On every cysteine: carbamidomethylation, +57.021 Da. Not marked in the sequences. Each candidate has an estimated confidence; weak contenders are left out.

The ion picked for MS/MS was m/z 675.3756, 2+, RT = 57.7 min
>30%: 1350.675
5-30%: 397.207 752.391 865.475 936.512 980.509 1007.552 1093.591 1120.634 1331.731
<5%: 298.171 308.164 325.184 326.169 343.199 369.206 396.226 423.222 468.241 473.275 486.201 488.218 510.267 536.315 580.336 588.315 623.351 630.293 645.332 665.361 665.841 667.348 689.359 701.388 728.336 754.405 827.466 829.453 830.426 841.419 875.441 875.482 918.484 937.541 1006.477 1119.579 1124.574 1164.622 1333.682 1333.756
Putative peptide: QTIAAISELTFR
Estimated confidence: 99%
Alternative assignments: none close
Modified residues: none; Mass error: +1.2 ppm; Intensity explained: 34%; Bonds covered: 7 of 11; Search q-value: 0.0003; Protein: Centromere protein S (CENPS, Q8N2Z9); Protein positions: 45-56; Observed mass: 1348.737 Da; Order not shown by the fragments: Q1-T2, L9-R12
Fragment ions: 325.18 b3-H2O | 326.17 b3-NH3 | 343.20 b3 | 396.23 b4-H2O | 397.21 b4-NH3 | 468.24 b5-NH3 | 536.32 y4 | 665.36 y5 | 752.39 y6 | 865.48 y7 | 936.51 y8 | 1007.55 y9 | 1120.63 y10

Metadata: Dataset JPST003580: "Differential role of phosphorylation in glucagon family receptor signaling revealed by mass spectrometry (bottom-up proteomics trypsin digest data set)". This one is from Homo sapiens. Experimental condition: strain: FreeStyle 293-F; material: cells; treatment: biotinylated GCGR antagonist; dose: 1 µM; time: 10 min. The peptides come from proteins digested with trypsin.